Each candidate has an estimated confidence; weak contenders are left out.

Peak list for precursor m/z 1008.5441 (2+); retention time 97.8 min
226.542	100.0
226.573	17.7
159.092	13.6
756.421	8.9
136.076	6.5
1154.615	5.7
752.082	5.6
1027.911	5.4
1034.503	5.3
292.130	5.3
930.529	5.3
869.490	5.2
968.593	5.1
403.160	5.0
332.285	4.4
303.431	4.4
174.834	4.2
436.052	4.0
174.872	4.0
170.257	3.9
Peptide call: SEWFLNATVVLPNGEVIK
Probability correct: 60%
Alternatives: something else - 40%
Ions assigned:
- 159.092: W immonium
- 403.160: b3
- 756.421: y7
- 968.593: y9

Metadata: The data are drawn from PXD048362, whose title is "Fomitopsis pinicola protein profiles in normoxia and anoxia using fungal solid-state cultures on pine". The sample is from Fomitopsis pinicola. The peptides result from digestion with trypsin. Run on Orbitrap Exploris 480.